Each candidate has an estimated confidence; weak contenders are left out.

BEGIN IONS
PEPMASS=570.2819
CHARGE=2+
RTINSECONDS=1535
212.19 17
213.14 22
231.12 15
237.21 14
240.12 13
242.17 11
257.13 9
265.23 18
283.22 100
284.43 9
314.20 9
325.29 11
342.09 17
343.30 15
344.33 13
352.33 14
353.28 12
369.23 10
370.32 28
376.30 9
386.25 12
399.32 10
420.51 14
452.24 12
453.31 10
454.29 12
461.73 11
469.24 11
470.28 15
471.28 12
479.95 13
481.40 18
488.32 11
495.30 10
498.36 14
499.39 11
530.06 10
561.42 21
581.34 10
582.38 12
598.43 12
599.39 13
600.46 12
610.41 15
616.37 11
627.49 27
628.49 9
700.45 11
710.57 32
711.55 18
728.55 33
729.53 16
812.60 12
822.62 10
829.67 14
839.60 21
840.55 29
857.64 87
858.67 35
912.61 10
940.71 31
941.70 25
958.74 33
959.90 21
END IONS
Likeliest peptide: KIQQETETY
ID confidence: 0.99
Other candidates: none
Molecular formula: C49H78N12O19
Theoretical neutral mass: 1138.5506 Da
Share of listed intensity explained: 53%
Stretches of unproven order: K1-I2
Ion assignments: 242.17 = b2+, 265.23 = y2-H2O+, 283.22 = y2+, 352.33 = b3-H2O+, 370.32 = b3+, 481.40 = b4-NH3+, 495.30 = y4-H2O+, 498.36 = b4+, 561.42 = precursor-H2O++, 610.41 = b5-NH3+, 627.49 = b5+, 628.49 = b5+ isotope, 710.57 = b6-H2O+, 711.55 = b6-H2O+ isotope, 728.55 = b6+, 729.53 = b6+ isotope, 839.60 = b7-H2O+, 840.55 = b7-NH3+, 857.64 = b7+, 858.67 = b7+ isotope, 958.74 = b8+, 959.90 = b8+ isotope

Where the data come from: The sample analysed here came from Arabidopsis thaliana. Sample conditions: genotype: DCS4 overexpression (Flag tag); treatment: immunoprecipitation bait DCS4 (Flag tag). The digest was prepared with trypsin. Mass spectrometer Orbitrap Fusion, fragmentation HCD. Fragment tolerance: 0.5 m/z.